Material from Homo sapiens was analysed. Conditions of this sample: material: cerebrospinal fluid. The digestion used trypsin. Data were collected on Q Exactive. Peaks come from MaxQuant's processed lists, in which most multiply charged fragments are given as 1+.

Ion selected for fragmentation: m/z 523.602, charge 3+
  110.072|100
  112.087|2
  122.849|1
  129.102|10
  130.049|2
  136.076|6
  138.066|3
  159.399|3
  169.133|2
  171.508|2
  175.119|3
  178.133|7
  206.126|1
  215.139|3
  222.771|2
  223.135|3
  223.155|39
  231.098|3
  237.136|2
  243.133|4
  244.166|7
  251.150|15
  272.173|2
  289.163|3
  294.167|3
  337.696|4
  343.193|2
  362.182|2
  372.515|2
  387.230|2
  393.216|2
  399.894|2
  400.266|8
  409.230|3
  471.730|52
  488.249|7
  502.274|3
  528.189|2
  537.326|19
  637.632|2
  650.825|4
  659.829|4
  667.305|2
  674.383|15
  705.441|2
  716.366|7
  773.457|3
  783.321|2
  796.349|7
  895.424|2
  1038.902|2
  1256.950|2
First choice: HIEGETEVHHRPK
Match confidence: 99%
Molecular formula: C67H105N23O21 | Matched intensity: 69% | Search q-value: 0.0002 | Organism: Homo sapiens | Stretches of unproven order: E3-E5, P12-K13
Explained peaks: 110.072 immonium H, 112.087 immonium R-NH3, 129.102 y1-H2O, 215.139 internal IE-CO, 223.155 a2, 231.098 internal ET, 237.136 internal VH, 243.133 internal IE, 244.166 y2, 251.150 b2, 294.167 internal HR, 337.696 y5^2, 362.182 b3-H2O, 387.230 y6^2, 400.266 y3, 502.274 y8^2, 537.326 y4, 650.825 y11-H2O^2, 659.829 y11^2, 667.305 b6, 674.383 y5, 716.366 y12^2, 773.457 y6, 796.349 b7, 895.424 b8